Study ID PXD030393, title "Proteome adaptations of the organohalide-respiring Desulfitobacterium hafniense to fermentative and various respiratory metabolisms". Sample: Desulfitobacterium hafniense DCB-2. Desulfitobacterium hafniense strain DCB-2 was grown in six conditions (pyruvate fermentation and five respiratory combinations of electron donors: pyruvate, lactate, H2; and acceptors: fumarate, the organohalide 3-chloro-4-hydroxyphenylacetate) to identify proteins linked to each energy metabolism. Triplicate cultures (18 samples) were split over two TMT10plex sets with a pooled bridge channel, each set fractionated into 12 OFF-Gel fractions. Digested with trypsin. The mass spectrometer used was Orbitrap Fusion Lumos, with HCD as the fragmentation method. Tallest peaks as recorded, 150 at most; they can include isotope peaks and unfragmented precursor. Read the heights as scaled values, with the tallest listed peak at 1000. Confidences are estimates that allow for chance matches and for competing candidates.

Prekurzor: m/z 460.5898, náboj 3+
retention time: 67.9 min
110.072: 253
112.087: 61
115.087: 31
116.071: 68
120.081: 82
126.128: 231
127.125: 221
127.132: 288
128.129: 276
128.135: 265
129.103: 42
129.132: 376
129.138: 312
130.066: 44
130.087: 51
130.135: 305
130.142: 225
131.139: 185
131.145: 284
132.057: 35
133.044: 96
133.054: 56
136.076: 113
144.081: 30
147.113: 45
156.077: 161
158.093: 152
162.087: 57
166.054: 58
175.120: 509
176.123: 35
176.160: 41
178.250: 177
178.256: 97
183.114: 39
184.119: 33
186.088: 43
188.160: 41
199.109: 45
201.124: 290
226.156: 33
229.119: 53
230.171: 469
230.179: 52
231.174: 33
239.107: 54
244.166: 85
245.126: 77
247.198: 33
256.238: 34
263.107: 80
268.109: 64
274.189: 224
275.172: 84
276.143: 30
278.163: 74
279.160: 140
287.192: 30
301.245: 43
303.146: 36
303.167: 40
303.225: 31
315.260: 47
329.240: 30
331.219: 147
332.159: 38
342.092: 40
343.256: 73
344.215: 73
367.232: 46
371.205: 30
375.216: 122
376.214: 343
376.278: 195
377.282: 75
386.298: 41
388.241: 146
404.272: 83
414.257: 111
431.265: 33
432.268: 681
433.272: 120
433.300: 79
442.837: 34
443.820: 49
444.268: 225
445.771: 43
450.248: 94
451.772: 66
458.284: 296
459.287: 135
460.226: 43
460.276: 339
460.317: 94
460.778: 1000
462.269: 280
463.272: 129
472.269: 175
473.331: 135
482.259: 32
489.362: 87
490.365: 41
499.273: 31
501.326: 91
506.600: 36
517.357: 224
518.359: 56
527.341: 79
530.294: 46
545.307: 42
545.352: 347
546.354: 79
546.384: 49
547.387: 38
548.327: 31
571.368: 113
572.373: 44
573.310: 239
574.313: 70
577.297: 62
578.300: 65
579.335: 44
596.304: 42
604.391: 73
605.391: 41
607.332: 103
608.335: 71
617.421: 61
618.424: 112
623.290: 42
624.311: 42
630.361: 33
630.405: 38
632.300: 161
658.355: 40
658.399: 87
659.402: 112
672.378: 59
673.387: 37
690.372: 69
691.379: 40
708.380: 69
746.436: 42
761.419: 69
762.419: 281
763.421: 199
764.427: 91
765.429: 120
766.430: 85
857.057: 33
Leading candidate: [TMT6plex]-VDYTVGQNVR
ID confidence: confident
Chemical formula: C57[13C]4H99N16[15N]O19 | Monoisotopic mass: 1378.7408 Da | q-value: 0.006 | Taxon: Desulfitobacterium hafniense | Observed mass: 1378.748 Da | Stretches of unproven order: G6-N8
Peaks accounted for: 175.120 is y1; 230.171 is tag ion; 129.132 is reporter ion; 129.138 is reporter ion; 130.135 is reporter ion; 127.132 is reporter ion; 131.145 is reporter ion; 128.129 is reporter ion; 128.135 is reporter ion; 573.310 is y5; 126.128 is reporter ion; 130.142 is reporter ion; 444.268 is b2; 274.189 is y2; 127.125 is reporter ion; 131.139 is reporter ion; 158.093 is y1-17; 136.076 is Imm-Y; 607.332 is b3; 608.335 is b3 13C; 574.313 is y5 13C; 690.372 is b4-18; 708.380 is b4; 112.087 is Imm-R-17; 672.378 is y6; 579.335 is a3; 301.245 is a1; 691.379 is b4-18 13C; 673.387 is y6 13C; 176.123 is y1 13C; 231.174 is tag ion 13C; 329.240 is b1; 371.205 is y3-17